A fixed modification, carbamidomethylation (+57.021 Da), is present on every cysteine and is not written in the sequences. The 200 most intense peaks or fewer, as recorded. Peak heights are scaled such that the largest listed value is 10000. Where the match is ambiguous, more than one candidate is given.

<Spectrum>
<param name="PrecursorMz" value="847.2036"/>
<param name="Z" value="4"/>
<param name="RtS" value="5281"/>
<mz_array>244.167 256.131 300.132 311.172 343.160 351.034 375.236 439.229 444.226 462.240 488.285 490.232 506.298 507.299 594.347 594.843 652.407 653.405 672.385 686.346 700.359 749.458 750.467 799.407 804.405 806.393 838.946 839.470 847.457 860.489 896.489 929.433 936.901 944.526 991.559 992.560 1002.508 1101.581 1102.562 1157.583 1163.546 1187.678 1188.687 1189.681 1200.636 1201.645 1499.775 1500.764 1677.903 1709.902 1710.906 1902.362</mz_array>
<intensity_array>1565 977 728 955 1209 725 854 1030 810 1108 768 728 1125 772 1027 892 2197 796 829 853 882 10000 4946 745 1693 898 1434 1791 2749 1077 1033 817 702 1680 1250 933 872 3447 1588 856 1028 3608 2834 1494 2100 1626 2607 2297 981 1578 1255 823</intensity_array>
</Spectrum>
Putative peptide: DVQPVHQPTVVNGQPLPASSFPVNQPPPLTPK, probability 90%
Mods: none | Precursor mass error: +0.7 ppm | Explained intensity: 71% | Protein: Uncharacterized protein (RvY_14261-1, A0A1D1VUL1) | Position in protein: 168-199 | Taxon: Ramazzottius varieornatus | Precursor neutral mass: 3384.785 Da | Residues the ladder does not order: D1-Q3, P4-Q7, P8-T9, N12-G13, P15-L16, P17-F21, P22-V23, N24-Q25, P27-T30, P31-K32
Matched peaks:
y2+ 244.167
internal-PAS 256.131
internal-NGQ 300.132
internal-PVN 311.172
b3+ 343.160
y7++ 375.236
internal-PVNQ 439.229
internal-PASSF 490.232
internal-PPPLT 506.298
internal-PPPLT isotope 507.299
y11++ 594.347
y6+ 652.407
y6+ isotope 653.405
b13++ 686.346
y7+ 749.458
y7+ isotope 750.467
b7+ 804.405
y16++ 838.946
y8-NH3+ 860.489
y9+ 991.559
y9+ isotope 992.560
b9+ 1002.508
b10+ 1101.581
y11+ 1187.678
y11+ isotope 1188.687
y11+ 2nd isotope 1189.681
b11+ 1200.636
b11+ isotope 1201.645
b14+ 1499.775
b16+ 1709.902
b16+ isotope 1710.906

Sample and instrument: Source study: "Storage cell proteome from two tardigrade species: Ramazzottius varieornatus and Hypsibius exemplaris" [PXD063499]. Species in the dataset: Ramazzottius varieornatus and Hypsibius exemplaris. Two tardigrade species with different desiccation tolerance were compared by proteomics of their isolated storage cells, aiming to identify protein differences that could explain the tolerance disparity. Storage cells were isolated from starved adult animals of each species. Enzymatic digestion was performed using trypsin. Fragment spectra were generated by HCD and measured on Orbitrap Exploris 480.